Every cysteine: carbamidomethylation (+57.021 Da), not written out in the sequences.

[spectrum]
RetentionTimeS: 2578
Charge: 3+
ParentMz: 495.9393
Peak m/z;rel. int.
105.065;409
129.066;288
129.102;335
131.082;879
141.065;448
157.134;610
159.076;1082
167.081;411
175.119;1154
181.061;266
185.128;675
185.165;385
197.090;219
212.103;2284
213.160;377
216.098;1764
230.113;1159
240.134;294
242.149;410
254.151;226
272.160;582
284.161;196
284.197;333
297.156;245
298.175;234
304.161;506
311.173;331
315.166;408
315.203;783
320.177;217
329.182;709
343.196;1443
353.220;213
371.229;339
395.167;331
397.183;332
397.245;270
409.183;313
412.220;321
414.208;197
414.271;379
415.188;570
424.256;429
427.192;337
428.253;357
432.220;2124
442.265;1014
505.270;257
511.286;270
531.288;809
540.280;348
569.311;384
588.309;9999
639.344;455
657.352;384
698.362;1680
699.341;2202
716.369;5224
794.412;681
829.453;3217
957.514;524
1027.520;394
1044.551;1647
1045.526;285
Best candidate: ASALVSQLQGVQER - confident
Modified residues: none
Molecular formula: C62H108N20O22
Monoisotopic mass: 1484.7947 Da
Explained intensity: 87%
Ion assignments: {"y1": 175.119, "y2": 304.161, "y3": 432.220, "y4": 531.288, "y5": 588.309, "y6": 716.369, "y7": 829.453, "y8": 957.514, "y9": 1044.551, "b2": 159.076, "b3": 230.113, "b4": 343.196, "b5": 442.265, "b7": 657.352, "y3-H2O": 414.208, "y6-H2O": 698.362, "y6-NH3": 699.341, "y9-NH3": 1027.520, "b2-H2O": 141.065, "b3-H2O": 212.103, "b5-H2O": 424.256, "b6-H2O": 511.286, "b7-H2O": 639.344, "a2": 131.082, "a4": 315.203, "a5": 414.271, "internal-AL-CO": 157.134, "internal-AL": 185.128, "internal-LV-CO": 185.165, "internal-LV": 213.160, "internal-SQ": 216.098, "internal-QL": 242.149, "internal-SAL-H2O": 254.151, "internal-SAL": 272.160, "internal-ALV": 284.197, "internal-VSQ-H2O": 297.156, "internal-SQL-H2O": 311.173, "internal-VSQ": 315.166, "internal-SQL": 329.182, "internal-SALV": 371.229, "internal-LVSQ": 428.253}

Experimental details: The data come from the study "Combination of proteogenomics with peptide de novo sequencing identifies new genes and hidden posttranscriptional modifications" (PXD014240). The sample originates from Sordaria macrospora. Sample details: strain: R19027 (wild type); genotype: wild type; genome: PRJNA391581; material: mycelium; time: 7 days; medium: BMM liquid medium; method: trypsin digestion, pH 8. Proteolysis: trypsin.